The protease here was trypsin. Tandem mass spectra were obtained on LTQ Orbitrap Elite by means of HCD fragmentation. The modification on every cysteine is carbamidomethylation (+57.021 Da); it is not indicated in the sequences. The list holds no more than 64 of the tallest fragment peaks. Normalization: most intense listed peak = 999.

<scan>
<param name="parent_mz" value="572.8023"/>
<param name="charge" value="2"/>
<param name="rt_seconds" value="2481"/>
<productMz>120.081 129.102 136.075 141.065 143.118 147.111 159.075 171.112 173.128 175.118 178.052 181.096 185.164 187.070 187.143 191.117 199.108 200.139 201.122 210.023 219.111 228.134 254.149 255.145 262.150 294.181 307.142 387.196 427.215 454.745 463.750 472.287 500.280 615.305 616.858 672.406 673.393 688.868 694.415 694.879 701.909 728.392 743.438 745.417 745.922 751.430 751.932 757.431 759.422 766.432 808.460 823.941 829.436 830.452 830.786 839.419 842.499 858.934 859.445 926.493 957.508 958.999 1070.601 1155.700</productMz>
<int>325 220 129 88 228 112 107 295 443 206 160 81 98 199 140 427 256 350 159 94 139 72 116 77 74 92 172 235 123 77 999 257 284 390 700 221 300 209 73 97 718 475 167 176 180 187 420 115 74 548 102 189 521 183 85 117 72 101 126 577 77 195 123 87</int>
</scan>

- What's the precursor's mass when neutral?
  1143.590 Da, obtained as 2 × (m/z − 1.00728).

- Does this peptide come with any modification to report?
  No, none to report.

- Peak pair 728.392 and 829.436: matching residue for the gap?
  The gap amounts to 101.044; the matching residue is threonine (T) at residue mass 101.048.

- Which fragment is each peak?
  120.081 [imm F] | 175.118 [y1+] | 191.117 [a2+] | 219.111 [b2+] | 387.196 [y3+] | 427.215 [internal PTID] | 454.745 [y8-H2O++] | 463.750 [y8++] | 500.280 [y4+] | 615.305 [y5+] | 728.392 [y6+] | 829.436 [y7+] | 926.493 [y8+]

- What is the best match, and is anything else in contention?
  AFPTIDIPDR
Assignment confidence: 99%

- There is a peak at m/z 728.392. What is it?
  Assignment for m/z 728.392: y6+, i.e. the last 6 residues (IDIPDR), charge 1+.